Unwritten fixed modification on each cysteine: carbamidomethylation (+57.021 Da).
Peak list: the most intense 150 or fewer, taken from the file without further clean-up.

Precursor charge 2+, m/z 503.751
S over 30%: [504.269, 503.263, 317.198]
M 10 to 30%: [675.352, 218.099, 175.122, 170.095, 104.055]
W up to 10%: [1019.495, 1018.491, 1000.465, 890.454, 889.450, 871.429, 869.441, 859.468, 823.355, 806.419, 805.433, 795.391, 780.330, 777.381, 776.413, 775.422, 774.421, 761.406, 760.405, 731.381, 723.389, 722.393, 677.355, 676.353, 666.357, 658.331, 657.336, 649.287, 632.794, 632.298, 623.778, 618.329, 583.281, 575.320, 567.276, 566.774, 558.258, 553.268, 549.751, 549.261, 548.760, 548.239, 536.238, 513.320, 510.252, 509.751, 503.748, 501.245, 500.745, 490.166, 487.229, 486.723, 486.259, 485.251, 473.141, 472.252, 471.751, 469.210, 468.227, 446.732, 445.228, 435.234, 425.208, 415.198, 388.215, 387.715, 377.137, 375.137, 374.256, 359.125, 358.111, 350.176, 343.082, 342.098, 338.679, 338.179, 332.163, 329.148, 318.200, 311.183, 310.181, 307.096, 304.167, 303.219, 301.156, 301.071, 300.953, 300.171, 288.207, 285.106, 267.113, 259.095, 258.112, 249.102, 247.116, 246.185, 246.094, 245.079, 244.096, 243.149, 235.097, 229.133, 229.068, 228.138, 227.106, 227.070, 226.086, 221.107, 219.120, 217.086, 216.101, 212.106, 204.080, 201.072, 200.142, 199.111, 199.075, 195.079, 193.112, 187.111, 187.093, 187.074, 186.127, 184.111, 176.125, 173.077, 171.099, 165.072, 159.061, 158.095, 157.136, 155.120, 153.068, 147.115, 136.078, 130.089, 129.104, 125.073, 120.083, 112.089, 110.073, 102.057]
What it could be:
1. NPELQDYK (0.90)
Modifications: none; Theoretical neutral mass: 1005.4767 Da; Intensity explained: 7%; Backbone bonds with an ion: 7 of 7; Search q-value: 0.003
Peak identities: 102.057 (E immonium), 129.104 (y1-H2O), 130.089 (y1-NH3), 136.078 (Y immonium), 147.115 (y1), 184.111 (a2), 195.079 (b2-NH3), 212.106 (b2), 310.181 (y2), 311.183 (y2 iso1), 425.208 (y3), 446.732 (y7 2+), 536.238 (y4-NH3), 553.268 (y4), 666.357 (y5), 777.381 (y6-H2O), 795.391 (y6)

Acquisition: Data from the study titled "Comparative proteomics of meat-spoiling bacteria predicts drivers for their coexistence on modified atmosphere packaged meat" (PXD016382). The sample: material: bacterial cells; medium: meat simulation medium; time: exponential growth phase. Digestion was done with trypsin. The spectra come from Q Exactive HF-X, and fragmentation was by HCD.